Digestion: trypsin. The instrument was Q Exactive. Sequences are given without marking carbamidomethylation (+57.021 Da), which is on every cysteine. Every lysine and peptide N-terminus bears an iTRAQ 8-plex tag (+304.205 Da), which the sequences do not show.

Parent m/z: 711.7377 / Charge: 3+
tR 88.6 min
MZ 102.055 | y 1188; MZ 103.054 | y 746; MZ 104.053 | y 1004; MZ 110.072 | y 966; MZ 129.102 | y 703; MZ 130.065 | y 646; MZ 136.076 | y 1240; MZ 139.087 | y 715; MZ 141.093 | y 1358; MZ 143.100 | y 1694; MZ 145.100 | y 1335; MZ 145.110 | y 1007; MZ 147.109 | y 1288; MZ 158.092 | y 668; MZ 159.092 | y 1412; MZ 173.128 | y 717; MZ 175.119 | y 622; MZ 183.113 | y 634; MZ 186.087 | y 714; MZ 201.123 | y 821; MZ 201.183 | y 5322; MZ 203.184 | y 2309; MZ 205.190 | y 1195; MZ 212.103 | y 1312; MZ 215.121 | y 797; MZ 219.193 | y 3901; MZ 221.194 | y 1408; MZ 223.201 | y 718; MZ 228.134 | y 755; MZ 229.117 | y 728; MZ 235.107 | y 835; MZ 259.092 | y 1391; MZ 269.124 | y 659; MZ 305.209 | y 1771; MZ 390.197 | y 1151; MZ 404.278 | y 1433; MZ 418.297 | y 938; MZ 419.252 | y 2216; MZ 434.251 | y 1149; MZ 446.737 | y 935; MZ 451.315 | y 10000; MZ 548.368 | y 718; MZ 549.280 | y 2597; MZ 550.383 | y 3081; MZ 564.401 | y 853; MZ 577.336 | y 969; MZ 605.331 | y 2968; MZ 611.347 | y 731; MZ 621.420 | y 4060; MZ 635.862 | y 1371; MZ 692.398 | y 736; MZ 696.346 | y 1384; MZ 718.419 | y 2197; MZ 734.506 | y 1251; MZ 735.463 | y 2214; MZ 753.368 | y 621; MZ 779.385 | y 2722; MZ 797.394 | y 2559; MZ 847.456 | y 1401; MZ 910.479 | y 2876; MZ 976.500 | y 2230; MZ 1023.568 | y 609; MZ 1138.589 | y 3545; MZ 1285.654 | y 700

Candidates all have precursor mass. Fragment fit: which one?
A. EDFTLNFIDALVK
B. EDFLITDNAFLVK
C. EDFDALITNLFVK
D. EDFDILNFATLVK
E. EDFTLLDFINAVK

E; EDFTLLDFINAVK.

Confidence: 99%
Assignments:
102.055,imm. E
305.209,cleaved tag
434.251,b1
451.315,y1
549.280,b2
550.383,y2
621.420,y3
696.346,b3
735.463,y4
779.385,b4-H2O
797.394,b4
910.479,b5
1023.568,b6
1138.589,b7
1285.654,b8